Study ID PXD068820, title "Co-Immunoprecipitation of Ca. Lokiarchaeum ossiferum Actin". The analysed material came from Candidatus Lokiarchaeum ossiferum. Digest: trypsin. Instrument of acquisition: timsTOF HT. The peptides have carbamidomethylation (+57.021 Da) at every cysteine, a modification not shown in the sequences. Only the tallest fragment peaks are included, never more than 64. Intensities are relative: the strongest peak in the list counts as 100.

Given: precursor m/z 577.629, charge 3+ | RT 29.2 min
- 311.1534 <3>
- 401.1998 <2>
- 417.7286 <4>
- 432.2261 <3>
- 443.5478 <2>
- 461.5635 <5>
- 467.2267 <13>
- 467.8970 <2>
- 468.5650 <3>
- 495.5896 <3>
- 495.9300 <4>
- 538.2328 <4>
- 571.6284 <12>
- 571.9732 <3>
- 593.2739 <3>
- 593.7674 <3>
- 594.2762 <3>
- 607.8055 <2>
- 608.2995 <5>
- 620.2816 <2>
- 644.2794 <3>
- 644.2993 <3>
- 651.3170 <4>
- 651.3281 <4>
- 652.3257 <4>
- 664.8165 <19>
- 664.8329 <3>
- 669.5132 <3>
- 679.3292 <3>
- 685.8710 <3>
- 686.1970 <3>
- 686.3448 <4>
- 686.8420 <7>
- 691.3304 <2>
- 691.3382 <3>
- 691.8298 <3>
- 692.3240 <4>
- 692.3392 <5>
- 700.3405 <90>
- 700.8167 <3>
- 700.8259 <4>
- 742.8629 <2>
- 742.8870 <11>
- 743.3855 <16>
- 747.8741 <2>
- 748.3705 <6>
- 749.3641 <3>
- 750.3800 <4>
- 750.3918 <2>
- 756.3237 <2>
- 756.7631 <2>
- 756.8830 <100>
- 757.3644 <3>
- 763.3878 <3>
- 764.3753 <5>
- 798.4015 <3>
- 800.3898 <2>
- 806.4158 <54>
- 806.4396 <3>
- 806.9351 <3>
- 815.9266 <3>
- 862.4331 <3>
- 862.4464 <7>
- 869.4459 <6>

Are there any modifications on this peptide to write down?
No modification to report.

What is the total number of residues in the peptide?
Peptide length = 18 residues.

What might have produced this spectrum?
LTADHGPAVSGAHNAIVT
ID confidence: secure, 98%

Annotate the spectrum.
401.20 = b4; 571.63 = prec-H2O^3; 607.81 = b13^2; 664.82 = b14^2; 691.33 = b15-H2O^2; 691.83 = b15-NH3^2; 692.34 = b7; 700.34 = b15^2; 747.87 = b16-H2O^2; 748.37 = b16-NH3^2; 750.38 = y16-NH3^2; 756.88 = b16^2; 763.39 = b8; 800.39 = y17-H2O^2; 806.42 = b17^2; 862.45 = b9; 869.45 = y9

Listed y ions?
y9.